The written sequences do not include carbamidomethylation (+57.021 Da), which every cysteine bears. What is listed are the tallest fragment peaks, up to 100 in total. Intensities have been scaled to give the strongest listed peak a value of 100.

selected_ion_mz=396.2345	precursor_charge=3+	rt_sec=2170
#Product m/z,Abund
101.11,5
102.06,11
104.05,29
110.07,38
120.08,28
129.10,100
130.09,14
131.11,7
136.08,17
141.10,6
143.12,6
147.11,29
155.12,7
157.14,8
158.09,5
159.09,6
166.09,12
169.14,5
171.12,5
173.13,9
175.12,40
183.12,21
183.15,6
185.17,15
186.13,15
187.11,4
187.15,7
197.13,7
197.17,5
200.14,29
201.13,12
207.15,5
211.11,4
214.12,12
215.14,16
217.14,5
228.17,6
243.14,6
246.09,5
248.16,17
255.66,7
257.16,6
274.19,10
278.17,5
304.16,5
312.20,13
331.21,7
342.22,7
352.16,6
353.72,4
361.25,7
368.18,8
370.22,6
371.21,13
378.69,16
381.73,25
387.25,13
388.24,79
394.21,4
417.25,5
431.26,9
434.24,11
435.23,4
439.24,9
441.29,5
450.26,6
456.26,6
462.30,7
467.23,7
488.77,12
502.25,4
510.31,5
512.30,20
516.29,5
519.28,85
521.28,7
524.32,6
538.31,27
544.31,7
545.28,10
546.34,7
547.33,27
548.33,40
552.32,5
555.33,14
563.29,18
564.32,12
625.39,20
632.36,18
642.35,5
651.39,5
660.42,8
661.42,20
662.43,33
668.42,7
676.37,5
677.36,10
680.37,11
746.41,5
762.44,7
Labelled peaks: 175.12: y1, 274.19: y2, 388.24: y3, 519.28: y4, 632.36: y5, 746.41: y6, 544.31: y9++, 228.17: b2, 342.22: b3, 555.33: b5, 278.17: b5++, 668.42: b6, 158.09: y1-NH3, 257.16: y2-NH3, 371.21: y3-NH3, 502.25: y4-NH3, 538.31: b5-NH3, 651.39: b6-NH3, 456.26: internal-KNVN, 101.11: immonium K, 104.05: immonium M
Sequences that fit: {"VKNVNIMNVR": "firm, 99%"}
Modifications: none; Elemental formula: C50H91N17O14S; Monoisotopic mass: 1185.6652 Da; Neutral mass: 1185.682 Da; Order taken from the database: none

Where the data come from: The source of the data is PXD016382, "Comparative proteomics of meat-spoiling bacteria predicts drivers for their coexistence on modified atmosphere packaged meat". Recorded for this sample: material: bacterial cells; medium: meat simulation medium; time: exponential growth phase. The proteins underwent trypsin digestion. The spectra come from Q Exactive HF-X, and fragmentation was by HCD.